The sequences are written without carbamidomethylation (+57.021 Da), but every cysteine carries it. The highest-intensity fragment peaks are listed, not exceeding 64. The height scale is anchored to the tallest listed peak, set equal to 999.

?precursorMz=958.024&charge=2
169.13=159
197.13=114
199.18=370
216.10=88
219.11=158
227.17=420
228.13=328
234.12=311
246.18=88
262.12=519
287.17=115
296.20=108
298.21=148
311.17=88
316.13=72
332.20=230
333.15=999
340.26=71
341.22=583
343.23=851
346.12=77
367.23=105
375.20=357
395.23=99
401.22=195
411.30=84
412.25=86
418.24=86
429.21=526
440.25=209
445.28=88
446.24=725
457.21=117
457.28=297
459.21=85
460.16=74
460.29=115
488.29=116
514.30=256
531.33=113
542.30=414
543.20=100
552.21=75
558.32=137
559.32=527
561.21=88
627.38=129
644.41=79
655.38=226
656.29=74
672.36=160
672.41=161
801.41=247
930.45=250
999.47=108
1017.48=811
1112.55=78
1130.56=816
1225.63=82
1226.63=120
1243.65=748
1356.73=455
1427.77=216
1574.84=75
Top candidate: ILNFAIILSEENTNPVK
Confidence: 99%
Intensity explained: 85% | Cleavages seen: 14 of 16 | Protein: GTP cyclohydrolase 1 type 2 homolog (Fjoh_0233, A5FNE9) | Residues: 346-362 | Protein's organism: Flavobacterium johnsoniae | Order taken from the database: V16-K17
Ion assignments: internal-PV-CO at 169.13, internal-PV at 197.13, a2 at 199.18, internal-NT at 216.10, internal-FA at 219.11, b2 at 227.17, internal-LN at 228.13, internal-NF-CO at 234.12, y2 at 246.18, internal-NF at 262.12, internal-AII at 298.21, internal-NPV at 311.17, internal-FAI at 332.20, internal-NFA at 333.15, internal-IIL at 340.26, b3 at 341.22, y3 at 343.23, internal-SEE at 346.12, internal-LNF at 375.20, internal-AIIL at 411.30, y4-NH3 at 440.25, internal-FAII at 445.28, internal-LNFA at 446.24, y4 at 457.28, internal-SEEN at 460.16, a4 at 460.29, b4 at 488.29, a5 at 531.33, b5-NH3 at 542.30, y5 at 558.32, b5 at 559.32, a6 at 644.41, b6-NH3 at 655.38, y6 at 672.36, b6 at 672.41, y7 at 801.41, y8 at 930.45, y9-H2O at 999.47, y9 at 1017.48, y10-H2O at 1112.55, y10 at 1130.56, y11-H2O at 1225.63, y11-NH3 at 1226.63, y11 at 1243.65, y12 at 1356.73, y13 at 1427.77, y14 at 1574.84

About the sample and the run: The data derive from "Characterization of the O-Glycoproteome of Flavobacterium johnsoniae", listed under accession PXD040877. Species sampled: Flavobacterium johnsoniae UW101. Sample details: strain: UW101; material: soluble fraction; extract: SDS-PAGE gel bands, trypsin digest. The peptides result from digestion with trypsin. Data were collected on Orbitrap Fusion Lumos.